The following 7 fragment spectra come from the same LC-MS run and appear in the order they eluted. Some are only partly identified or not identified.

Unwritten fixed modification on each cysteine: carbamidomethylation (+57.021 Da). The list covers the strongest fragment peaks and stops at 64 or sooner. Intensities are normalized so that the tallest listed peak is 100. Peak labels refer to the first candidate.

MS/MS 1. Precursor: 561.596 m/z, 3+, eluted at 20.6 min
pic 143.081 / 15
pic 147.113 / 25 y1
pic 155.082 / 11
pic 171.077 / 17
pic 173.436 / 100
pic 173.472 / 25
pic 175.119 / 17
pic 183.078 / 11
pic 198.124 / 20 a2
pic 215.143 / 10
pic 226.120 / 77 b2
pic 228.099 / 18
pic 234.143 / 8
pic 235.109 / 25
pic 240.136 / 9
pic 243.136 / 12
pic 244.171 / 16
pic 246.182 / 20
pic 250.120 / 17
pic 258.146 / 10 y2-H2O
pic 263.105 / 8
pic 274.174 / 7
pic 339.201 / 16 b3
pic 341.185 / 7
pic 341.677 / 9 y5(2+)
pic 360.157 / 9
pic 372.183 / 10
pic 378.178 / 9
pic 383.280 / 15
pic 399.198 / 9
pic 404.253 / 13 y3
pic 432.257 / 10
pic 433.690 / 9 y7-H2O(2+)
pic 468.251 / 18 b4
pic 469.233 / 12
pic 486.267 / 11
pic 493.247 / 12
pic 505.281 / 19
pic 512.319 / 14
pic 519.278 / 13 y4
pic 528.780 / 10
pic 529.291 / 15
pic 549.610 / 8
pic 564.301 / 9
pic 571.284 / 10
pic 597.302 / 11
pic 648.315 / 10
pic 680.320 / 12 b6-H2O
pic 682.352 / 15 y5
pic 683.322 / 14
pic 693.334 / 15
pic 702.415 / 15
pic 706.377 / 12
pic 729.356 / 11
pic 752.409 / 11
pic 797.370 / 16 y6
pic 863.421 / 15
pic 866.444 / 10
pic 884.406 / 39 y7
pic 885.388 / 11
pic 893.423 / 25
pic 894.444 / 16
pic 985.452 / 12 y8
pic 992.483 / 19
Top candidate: [Delta:H(2)C(2)]-AQIEETTSDYDKEK (confidence 90%)
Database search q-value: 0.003

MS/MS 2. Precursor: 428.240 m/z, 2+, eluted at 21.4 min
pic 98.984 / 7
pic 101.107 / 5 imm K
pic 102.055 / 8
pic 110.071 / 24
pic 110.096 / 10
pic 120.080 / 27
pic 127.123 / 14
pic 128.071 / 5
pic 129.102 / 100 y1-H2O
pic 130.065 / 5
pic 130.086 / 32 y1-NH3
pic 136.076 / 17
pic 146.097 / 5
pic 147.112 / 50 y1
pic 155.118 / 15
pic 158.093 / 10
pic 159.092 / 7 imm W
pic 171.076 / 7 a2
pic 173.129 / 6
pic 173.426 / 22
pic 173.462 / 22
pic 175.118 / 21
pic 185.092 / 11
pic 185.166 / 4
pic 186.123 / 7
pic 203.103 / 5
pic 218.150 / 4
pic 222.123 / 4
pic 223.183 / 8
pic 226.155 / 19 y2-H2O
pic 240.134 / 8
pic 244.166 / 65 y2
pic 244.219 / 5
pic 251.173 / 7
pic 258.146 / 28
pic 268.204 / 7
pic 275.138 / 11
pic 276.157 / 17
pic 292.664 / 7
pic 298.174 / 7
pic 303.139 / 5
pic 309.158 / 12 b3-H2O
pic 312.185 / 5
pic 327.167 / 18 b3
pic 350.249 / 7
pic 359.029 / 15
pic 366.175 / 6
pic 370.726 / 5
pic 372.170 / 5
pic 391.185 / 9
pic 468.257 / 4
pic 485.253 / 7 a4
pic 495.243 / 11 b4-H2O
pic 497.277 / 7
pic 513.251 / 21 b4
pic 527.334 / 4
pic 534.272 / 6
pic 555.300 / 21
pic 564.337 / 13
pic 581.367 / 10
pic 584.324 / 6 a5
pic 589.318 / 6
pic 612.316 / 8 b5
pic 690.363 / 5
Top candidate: [Delta:H(2)C(2)]-DGKWVPK (confidence 60%)

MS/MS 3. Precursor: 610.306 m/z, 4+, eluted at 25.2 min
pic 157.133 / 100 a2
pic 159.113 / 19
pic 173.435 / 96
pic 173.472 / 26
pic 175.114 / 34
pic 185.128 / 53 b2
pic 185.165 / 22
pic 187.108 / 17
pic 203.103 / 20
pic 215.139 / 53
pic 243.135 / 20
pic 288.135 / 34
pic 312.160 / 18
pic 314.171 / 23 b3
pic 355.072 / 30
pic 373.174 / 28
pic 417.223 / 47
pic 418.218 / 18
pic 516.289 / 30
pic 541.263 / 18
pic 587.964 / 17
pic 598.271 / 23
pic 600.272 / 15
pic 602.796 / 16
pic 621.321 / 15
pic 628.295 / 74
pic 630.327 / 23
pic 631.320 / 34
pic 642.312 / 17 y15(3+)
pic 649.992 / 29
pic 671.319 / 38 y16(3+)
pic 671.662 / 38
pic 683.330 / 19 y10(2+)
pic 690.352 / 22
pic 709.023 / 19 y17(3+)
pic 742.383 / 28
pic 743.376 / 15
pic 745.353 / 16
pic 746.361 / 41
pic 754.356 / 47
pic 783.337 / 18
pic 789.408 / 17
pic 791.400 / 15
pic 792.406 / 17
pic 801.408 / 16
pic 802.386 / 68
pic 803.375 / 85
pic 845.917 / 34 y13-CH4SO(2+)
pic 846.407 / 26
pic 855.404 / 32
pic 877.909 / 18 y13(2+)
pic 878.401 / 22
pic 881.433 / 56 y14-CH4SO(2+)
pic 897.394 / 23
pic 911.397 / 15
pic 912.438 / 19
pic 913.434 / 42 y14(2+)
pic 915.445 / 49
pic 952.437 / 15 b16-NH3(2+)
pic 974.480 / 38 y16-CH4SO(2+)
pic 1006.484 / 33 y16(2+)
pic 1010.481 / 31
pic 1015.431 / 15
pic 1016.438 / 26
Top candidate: ALEISVANM[Oxidation]KEEW[Trp->Kynurenin]NREETLR (confidence 35%)

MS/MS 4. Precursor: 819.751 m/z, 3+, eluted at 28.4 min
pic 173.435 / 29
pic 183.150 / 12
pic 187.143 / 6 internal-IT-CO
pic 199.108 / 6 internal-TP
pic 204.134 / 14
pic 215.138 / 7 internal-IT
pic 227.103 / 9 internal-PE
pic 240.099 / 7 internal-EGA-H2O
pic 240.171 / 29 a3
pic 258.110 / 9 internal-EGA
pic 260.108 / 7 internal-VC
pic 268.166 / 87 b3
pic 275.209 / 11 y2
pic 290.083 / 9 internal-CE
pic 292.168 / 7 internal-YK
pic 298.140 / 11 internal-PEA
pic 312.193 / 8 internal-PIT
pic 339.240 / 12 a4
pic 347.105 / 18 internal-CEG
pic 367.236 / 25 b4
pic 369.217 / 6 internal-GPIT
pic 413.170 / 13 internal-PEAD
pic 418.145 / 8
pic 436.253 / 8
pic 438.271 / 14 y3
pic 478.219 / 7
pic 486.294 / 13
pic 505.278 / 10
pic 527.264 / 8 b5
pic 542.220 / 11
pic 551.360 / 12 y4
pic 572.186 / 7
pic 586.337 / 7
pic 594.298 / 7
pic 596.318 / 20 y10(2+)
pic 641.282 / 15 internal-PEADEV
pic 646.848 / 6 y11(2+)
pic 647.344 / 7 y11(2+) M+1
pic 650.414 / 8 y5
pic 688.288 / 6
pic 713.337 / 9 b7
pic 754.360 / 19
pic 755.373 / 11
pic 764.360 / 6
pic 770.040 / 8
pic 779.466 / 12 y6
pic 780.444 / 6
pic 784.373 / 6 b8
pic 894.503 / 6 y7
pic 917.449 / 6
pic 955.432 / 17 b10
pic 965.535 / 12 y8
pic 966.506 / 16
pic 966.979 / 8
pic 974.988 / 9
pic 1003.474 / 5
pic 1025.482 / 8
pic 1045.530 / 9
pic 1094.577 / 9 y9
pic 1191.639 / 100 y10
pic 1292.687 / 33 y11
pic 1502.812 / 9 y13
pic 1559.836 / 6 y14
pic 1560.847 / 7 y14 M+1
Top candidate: [Delta:H(2)C(2)]-AGIVCEGANGPITPEADEVLYKK (confidence 90%)
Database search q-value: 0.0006

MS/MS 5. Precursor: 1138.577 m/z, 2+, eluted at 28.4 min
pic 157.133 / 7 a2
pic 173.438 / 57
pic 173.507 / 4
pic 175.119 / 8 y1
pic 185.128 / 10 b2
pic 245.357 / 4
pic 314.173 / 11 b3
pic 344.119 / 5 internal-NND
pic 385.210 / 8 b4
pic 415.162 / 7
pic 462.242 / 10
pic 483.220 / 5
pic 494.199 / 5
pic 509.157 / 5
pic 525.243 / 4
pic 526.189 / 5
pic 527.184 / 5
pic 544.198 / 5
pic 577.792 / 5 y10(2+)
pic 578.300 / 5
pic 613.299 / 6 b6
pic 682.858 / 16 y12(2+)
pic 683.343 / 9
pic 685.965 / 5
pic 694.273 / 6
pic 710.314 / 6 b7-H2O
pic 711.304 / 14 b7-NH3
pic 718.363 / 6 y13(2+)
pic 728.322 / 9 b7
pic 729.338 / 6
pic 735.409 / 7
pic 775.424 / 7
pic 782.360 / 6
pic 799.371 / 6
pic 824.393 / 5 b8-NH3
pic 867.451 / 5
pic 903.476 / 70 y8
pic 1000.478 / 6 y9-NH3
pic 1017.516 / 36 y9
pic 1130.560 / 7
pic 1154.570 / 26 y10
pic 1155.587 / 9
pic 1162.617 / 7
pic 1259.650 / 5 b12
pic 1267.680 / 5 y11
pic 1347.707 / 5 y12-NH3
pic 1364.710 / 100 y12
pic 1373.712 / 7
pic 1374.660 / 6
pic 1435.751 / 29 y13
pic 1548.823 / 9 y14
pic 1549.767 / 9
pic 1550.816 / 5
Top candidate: AIEANNDLAPLHNPANLM[Dioxidation]GIR (confidence 85%)
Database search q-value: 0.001

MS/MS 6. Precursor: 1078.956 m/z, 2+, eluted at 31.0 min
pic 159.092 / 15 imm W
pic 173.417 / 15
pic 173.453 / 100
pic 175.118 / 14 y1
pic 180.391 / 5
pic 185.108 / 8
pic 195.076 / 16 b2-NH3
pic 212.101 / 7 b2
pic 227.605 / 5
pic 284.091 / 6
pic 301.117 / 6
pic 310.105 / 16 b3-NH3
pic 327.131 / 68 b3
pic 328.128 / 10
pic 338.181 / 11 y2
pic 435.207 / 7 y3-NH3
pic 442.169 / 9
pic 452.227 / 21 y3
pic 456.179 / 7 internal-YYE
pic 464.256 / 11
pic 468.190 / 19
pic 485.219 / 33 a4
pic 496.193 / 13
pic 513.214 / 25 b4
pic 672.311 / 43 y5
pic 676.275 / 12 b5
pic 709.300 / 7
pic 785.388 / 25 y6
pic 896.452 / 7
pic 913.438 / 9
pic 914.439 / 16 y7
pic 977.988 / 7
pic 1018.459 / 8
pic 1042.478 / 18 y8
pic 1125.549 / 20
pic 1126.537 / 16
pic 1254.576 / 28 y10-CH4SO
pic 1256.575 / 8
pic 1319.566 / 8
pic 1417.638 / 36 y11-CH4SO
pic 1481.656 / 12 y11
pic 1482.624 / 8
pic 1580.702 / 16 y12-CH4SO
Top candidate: [Delta:H(2)C(2)]-QGDWYYEM[Oxidation]QELGYNYR (confidence 90%)
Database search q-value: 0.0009

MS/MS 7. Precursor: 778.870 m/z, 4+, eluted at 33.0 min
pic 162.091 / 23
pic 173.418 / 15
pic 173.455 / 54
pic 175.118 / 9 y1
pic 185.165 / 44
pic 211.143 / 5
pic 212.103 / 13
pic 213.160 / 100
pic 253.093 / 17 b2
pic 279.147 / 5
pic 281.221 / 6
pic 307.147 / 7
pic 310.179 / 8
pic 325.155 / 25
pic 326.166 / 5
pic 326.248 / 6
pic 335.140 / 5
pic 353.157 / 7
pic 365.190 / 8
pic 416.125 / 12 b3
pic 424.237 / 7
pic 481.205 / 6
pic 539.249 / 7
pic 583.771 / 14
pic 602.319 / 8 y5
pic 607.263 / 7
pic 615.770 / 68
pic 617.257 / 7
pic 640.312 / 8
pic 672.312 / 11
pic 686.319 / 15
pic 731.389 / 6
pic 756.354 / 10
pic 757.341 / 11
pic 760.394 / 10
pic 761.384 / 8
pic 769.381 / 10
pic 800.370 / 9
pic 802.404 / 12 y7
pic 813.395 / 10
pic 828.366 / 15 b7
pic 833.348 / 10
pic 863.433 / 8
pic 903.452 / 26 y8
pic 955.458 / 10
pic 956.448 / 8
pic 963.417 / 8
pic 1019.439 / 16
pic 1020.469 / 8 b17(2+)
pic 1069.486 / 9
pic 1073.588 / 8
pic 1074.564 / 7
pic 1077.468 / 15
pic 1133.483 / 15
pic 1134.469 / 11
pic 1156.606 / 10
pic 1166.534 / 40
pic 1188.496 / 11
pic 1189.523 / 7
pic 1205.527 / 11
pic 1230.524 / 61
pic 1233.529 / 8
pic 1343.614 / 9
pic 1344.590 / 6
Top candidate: DHM[Dioxidation]ILDALTDAYHNIHM[Oxidation]GITAENIAER (confidence 40%)

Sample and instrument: The material is from Fusobacterium nucleatum subsp. nucleatum ATCC 23726. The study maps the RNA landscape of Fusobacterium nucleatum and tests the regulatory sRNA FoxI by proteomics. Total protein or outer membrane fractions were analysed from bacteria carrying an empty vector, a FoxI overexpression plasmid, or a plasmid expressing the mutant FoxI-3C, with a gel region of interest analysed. Sample details: strain: ATCC 23726. Proteins were subjected to digestion with trypsin. Note that the data were acquired on Orbitrap Fusion with HCD fragmentation.